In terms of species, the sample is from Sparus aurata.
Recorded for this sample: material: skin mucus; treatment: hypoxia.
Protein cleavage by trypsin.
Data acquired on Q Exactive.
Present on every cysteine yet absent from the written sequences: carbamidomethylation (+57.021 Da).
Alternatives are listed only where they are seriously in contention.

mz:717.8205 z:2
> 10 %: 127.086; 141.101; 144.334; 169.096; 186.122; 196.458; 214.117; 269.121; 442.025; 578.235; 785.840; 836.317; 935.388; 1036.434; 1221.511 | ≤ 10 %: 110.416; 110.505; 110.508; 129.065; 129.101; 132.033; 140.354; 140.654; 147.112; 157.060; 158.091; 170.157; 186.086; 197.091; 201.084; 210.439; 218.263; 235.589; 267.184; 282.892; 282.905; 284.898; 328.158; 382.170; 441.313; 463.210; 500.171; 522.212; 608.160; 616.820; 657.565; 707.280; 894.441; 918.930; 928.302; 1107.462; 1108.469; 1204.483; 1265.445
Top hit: NVNATVEEDNSDK
Match confidence: 0.99
PTMs: none
Molecular formula: C56H91N17O27
Error: -0.4 ppm
Bond coverage: 9 of 12
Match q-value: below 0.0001
Protein's organism: Sparus aurata
Ions assigned:
| m/z | ion |
|---|---|
| 147.112 | y1 |
| 463.210 | y4 |
| 578.235 | y5 |
| 707.280 | y6 |
| 836.317 | y7 |
| 935.388 | y8 |
| 1036.434 | y9 |
| 1107.462 | y10 |
| 1221.511 | y11 |
| 214.117 | b2 |
| 328.158 | b3 |
| 129.101 | y1-H2O |
| 1204.483 | y11-NH3 |
| 197.091 | b2-NH3 |
| 382.170 | b4-NH3 |
| 186.122 | a2 |
| 158.091 | NA-CO internal |
| 186.086 | NA internal |
| 1108.469 | y10+i |